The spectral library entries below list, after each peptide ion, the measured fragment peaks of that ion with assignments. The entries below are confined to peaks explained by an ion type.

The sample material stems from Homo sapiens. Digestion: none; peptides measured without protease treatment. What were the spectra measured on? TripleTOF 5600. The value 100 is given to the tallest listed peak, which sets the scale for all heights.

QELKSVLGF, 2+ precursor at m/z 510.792
84.08|12.9 imm K-NH3
86.10|29.0 imm L/I
120.08|36.0 imm F
159.11|7.2 SV-CO internal
166.09|68.7 y1
187.11|6.7 SV internal
223.11|100.0 y2
230.11|7.7 a2
240.10|19.8 b2-H2O
242.19|8.3 LK internal
258.11|5.8 b2
336.19|11.5 y3
353.18|7.4 b3-H2O
371.19|7.7 b3
481.29|7.1 b4-H2O
502.29|26.2 p-NH3(2+)
569.30|6.4 b5-NH3
650.39|13.5 y6
668.36|20.3 b6-NH3
685.39|6.0 b6
763.47|10.0 y7
780.46|12.3 b7-H2O
781.44|19.8 b7-NH3
798.46|6.6 b7
837.48|6.1 b8-H2O
838.48|8.2 b8-NH3
855.48|20.9 b8
892.50|6.8 y8
1020.57|31.6 p
Match confidence: confident, 99%

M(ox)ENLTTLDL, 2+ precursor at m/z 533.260
86.10|100.0 imm L/I
132.10|34.8 y1
229.12|43.0 y2-H2O
247.13|97.7 y2
277.08|43.4 b2
327.13|16.9 b3-CH4SO
360.22|10.4 y3
391.13|15.2 b3
440.21|8.6 b4-CH4SO
504.21|49.6 b4
587.25|37.9 b5-H2O
605.26|12.3 b5
688.30|13.9 b6-H2O
706.30|10.0 b6
791.40|7.8 a7
801.39|24.3 b7-H2O
819.38|11.1 b7
934.42|23.0 b8
Match confidence: confident, 99%

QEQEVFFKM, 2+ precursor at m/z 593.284
84.08|20.7 imm K-NH3
120.08|48.9 imm F
230.11|12.8 a2
240.10|45.6 b2-H2O
241.09|63.0 b2-NH3
258.11|63.8 b2
276.17|71.4 FK internal
278.15|100.0 y2
368.16|13.6 b3-H2O
369.14|57.4 b3-NH3
376.18|12.4 EVF internal
425.22|20.6 y3
497.19|34.8 b4-H2O
498.19|52.9 b4-NH3
572.28|42.4 y4
584.77|70.2 p-NH3(2+)
596.27|52.4 b5-H2O
597.24|10.1 b5-NH3
671.35|29.8 y5
743.33|17.3 b6-H2O
744.32|16.5 b6-NH3
800.39|9.3 y6
890.39|26.3 b7-H2O
910.46|15.5 y7-H2O
928.46|19.5 y7
1036.51|16.0 b8
Match confidence: confident, 99%